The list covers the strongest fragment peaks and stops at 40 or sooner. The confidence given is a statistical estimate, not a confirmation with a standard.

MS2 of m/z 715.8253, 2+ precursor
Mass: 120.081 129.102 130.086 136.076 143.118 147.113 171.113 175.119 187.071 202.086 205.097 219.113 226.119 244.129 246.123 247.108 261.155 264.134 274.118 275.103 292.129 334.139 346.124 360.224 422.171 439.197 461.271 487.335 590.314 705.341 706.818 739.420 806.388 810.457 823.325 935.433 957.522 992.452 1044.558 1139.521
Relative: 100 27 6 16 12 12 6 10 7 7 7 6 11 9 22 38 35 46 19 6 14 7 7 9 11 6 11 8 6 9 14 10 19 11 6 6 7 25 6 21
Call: QYFGETDETVNK
Est. probability: 99%
Mods: none | Molecular formula: C62H91N15O24 | Calculated monoisotopic mass: 1429.6361 Da | Mass error: -0.1 ppm | Matched intensity: 75% | Backbone bonds with an ion: 10 of 11 | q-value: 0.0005 | Protein match: Triosephosphate isomerase (tpiA, A3DBQ1) | Residues: 100-111 | Organism: Acetivibrio thermocellus
Assigned peaks: imm F = 120.08 | y_1-H2O = 129.10 | y_1-NH3 = 130.09 | imm Y = 136.08 | y_1 = 147.11 | int. GE = 187.07 | int. FG = 205.10 | y_2-NH3 = 244.13 | y_2 = 261.16 | a_2 = 264.13 | b_2-H2O = 274.12 | b_2-NH3 = 275.10 | b_2 = 292.13 | int. FGE = 334.14 | int. ETD = 346.12 | y_3 = 360.22 | b_3-NH3 = 422.17 | b_3 = 439.20 | y_4 = 461.27 | y_5 = 590.31 | y_6 = 705.34 | p-H2O++ = 706.82 | y_7 = 806.39 | b_7-H2O = 823.33 | y_8 = 935.43 | y_9 = 992.45 | y_10 = 1139.52

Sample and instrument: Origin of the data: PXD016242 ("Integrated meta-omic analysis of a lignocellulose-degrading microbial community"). Proteins were proteolysed with trypsin. Data were collected with HCD fragmentation on Q Exactive.